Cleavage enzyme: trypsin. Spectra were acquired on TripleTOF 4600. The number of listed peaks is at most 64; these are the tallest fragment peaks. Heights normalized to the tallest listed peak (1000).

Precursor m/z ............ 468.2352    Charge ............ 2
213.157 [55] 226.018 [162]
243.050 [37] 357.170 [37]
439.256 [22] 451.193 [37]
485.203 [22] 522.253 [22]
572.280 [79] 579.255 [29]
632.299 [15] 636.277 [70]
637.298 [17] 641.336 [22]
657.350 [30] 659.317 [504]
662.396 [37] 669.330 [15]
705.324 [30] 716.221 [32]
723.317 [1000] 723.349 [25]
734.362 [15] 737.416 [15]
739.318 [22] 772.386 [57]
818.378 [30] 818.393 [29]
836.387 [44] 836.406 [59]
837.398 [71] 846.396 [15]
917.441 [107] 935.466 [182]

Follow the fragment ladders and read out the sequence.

The 2+ precursor ion, m/z 468.2352, has neutral mass 934.456 Da.

Beginning at water plus a proton (19.018), read the y ions from the C-terminus:
y ion 451.193: +432.175 = a stretch of undetermined residues
y ion 579.255: +128.062 = Q
y ion 636.277: +57.022 = G
y ion 723.317: +87.040 = S
y ion 836.387: +113.070 = L/I
Subtracting the last y ion from MH+: 99.08 = V

In the b series, reading runs from the N-terminus and begins at a proton (1.007):
b2 213.157: +212.150 = perhaps L/I + V (order unknown)
b ion 632.299: +419.142 = a stretch of undetermined residues
MH+ - H2O - last b ion: 285.15 = perhaps E + R, or V + W (order unknown)

From b 632.299, y 451.193 and the neutral mass: 147.02 = M(+15.99)

Reading, N- to C-terminus: VLSGQM[Oxidation](285.15 Da) (unresolved stretches are given as masses). L = Leu or Ile.

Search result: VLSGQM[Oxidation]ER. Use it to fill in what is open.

285.15 = ER (calculated 285.144)
Whole peptide: calculated 934.454 Da, measured 934.456.

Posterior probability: 99%
Ion assignments: 723.317 y6, 636.277 y5, 772.386 y7-CH4SO, 213.157 b2, 836.387 y7, 451.193 y3, 818.378 y7-H2O, 579.255 y4, 632.299 b6